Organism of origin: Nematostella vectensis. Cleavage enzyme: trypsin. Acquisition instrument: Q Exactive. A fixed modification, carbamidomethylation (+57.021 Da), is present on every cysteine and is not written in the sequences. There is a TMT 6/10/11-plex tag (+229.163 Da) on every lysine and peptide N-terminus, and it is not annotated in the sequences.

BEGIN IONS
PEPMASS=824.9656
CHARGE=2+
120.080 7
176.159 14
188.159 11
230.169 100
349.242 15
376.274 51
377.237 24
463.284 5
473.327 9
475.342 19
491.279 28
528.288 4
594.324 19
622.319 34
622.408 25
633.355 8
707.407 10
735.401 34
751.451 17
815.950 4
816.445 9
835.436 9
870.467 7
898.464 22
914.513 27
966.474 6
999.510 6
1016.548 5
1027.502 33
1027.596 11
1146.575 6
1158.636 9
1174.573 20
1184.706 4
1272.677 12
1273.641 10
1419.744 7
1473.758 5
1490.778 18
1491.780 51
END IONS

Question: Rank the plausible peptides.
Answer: FNMLYEFVK [fairly high, 90%]

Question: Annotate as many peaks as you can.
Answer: F immonium (120.080), cleaved tag (230.169), a(1) (349.242), y(1) (376.274), b(1) (377.237), a(2) (463.284), y(2) (475.342), b(2) (491.279), a(3) (594.324), b(3) (622.319), y(3) (622.408), a(4) (707.407), b(4) (735.401), y(4) (751.451), precursor-H2O^2 (815.950), precursor-NH3^2 (816.445), a(5) (870.467), b(5) (898.464), y(5) (914.513), a(6) (999.510), b(6) (1027.502), y(6) (1027.596), a(7) (1146.575), y(7) (1158.636), b(7) (1174.573), y(8) (1272.677), b(8) (1273.641)